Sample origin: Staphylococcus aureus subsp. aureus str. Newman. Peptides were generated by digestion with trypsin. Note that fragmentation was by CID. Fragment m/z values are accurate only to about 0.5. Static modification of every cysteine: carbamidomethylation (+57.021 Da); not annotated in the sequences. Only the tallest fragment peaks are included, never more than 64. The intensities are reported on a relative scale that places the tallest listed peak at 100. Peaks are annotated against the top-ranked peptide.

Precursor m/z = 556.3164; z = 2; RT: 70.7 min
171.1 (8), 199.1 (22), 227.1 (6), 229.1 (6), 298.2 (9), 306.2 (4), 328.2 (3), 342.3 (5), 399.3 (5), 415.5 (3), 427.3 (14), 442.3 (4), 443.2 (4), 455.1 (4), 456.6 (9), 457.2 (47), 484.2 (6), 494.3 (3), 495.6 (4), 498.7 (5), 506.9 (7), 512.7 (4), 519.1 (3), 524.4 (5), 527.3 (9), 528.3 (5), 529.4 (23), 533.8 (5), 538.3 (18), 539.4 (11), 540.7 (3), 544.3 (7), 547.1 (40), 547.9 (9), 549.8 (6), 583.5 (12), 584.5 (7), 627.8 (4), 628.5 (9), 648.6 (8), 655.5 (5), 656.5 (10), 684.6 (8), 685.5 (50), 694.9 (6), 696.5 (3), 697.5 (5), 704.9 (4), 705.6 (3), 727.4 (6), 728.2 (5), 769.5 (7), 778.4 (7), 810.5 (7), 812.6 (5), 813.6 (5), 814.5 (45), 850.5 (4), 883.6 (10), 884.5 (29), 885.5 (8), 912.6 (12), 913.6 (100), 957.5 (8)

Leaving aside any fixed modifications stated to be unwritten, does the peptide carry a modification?
Yep: oxidation on M9 and a heavy SILAC label on K10.

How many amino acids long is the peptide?
Residues: 10.

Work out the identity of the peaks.
y4 (529.4); y5 +V (628.5); y6 +G (685.5); y7 +E (814.5); y8 +V (913.6); y8²⁺ (457.2); y9²⁺ +V (506.9); b2 +VV (199.1); b3 +V (298.2); b4 +E (427.3); b6 +GV (583.5); b7 +N (697.5); b8 +I (810.5); b9 +M[Oxidation] (957.5); a2 (171.1); a4 (399.3); precursor-H2O²⁺ (547.1)

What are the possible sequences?
VVVEGVNIM[Oxidation]K[Label:13C(6)15N(2)]
Reliability: very high

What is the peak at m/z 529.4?
It is y4 at m/z 529.4: the last 4 residues (NIMK), charge 1+.

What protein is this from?
Large ribosomal subunit protein uL24 (rplX, A6QJ81), residues 33 to 42.

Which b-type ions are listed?
b2, b3, b4, b6, b7, b8 and b9.